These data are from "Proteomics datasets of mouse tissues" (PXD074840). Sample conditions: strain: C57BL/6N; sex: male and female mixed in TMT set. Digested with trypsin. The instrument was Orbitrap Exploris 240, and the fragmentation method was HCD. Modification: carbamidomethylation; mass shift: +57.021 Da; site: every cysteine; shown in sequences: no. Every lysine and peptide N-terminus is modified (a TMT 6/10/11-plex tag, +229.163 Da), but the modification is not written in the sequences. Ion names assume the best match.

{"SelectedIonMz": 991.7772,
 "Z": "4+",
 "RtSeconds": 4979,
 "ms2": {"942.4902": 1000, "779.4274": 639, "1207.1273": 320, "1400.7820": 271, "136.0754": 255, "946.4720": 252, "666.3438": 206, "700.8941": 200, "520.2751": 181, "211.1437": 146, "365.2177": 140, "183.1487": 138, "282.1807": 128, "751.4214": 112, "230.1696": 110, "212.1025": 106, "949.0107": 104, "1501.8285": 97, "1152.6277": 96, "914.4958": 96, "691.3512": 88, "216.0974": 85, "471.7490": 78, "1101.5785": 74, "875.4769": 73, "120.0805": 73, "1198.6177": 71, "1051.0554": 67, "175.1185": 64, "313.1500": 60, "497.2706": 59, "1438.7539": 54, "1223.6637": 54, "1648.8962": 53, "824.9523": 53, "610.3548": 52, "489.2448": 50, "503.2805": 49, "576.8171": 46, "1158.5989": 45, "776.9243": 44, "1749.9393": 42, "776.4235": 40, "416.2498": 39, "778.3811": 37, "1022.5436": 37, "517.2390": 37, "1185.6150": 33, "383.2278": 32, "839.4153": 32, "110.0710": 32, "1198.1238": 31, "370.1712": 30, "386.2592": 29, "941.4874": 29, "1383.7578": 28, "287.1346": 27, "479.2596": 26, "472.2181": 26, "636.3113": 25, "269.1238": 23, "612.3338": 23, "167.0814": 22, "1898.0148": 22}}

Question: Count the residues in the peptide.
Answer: It contains 30 residues.

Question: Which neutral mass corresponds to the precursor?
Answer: It comes to 3963.080 Da, via (m/z − 1.00728) × 4.

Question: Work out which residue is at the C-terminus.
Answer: Arginine, written R.

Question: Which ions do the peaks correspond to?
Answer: y1 +R 175.1185 | y5 691.3512 | y6 +S 778.3811 | y8 +PA 946.4720 | y10 +PK 1400.7820 | y10^2+ 700.8941 | y11 +T 1501.8285 | y11^2+ 751.4214 | y12^2+ +F 824.9523 | y13 +T 1749.9393 | y13^2+ 875.4769 | y14^2+ +F 949.0107 | y15^2+ +F 1022.5436 | y16^2+ +G 1051.0554 | y17^2+ +T 1101.5785 | y18^2+ +N 1158.5989 | y19^2+ +P 1207.1273 | b1 +W 416.2498 | b2 +S 503.2805 | b3 +Y 666.3438 | b4 +L 779.4274 | b5 +Y 942.4902 | b7 +PL 1152.6277 | b8 +A 1223.6637 | b10 +TN 1438.7539 | b12 +IP 1648.8962 | y10-17 1383.7578 | y19-18^2+ 1198.1238 | y19-17^2+ 1198.6177 | a5 914.4958 | internal-PL-28 183.1487 | internal-PL 211.1437 | internal-PN 212.1025 | internal-TN 216.0974 | internal-ATN-18 269.1238 | internal-PLA 282.1807 | internal-ATN 287.1346 | internal-PNT 313.1500 | internal-PNTG 370.1712 | internal-PLAT 383.2278 | internal-PLATN 497.2706 | internal-PQYQ 517.2390 | internal-PLATNI 610.3548 | F immonium 120.0805 | Y immonium 136.0754 | intact tag 230.1696

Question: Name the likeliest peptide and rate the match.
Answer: WSYLYPLATNIPNTGFFTFTPKPASPQYQR 0.99

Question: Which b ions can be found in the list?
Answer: b1, b2, b3, b4, b5, b7, b8, b10 and b12.

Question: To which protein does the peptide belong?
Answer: Sushi domain-containing protein 2 (Susd2, Q9DBX3), residues 211 to 240.